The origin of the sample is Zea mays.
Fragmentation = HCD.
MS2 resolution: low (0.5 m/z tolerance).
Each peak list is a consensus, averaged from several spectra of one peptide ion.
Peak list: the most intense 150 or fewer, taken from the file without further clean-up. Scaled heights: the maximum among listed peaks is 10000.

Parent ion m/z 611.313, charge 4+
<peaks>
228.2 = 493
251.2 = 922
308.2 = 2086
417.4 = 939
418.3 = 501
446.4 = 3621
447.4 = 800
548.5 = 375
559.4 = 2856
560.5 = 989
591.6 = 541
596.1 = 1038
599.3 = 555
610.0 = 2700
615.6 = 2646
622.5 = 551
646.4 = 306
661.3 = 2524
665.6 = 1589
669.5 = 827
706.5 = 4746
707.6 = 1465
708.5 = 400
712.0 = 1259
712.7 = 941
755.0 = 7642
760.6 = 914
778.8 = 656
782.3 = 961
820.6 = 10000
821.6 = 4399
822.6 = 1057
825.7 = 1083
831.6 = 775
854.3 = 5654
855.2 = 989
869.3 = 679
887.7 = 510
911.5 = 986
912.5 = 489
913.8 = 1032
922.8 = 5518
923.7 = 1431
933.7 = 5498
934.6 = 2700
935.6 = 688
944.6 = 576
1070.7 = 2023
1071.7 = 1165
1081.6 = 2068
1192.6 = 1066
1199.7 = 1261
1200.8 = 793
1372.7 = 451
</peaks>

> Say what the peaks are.
446.4 (y4) | 447.4 (y4 M+1) | 559.4 (y5) | 560.5 (y5 M+1) | 591.6 (y10-H2O++) | 599.3 (b5) | 615.6 (y16+++) | 622.5 (b11++) | 661.3 (y17+++) | 706.5 (y6) | 707.6 (y6 M+1) | 760.6 (y20+++) | 782.3 (y13++) | 820.6 (y7) | 821.6 (y7 M+1) | 825.7 (y14++) | 854.3 (y15++) | 869.3 (b15++) | 922.8 (y16++) | 933.7 (y8) | 934.6 (y8 M+1) | 1070.7 (y9) | 1071.7 (y9 M+1) | 1199.7 (y10) | 1200.8 (y10 M+1) | 1372.7 (b12)

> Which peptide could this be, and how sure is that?
YQGLHHGSSYLEHLNFLSAIR (0.99)

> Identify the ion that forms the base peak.
It is y7 at m/z 820.6: the last 7 residues (NFLSAIR), charge 1+.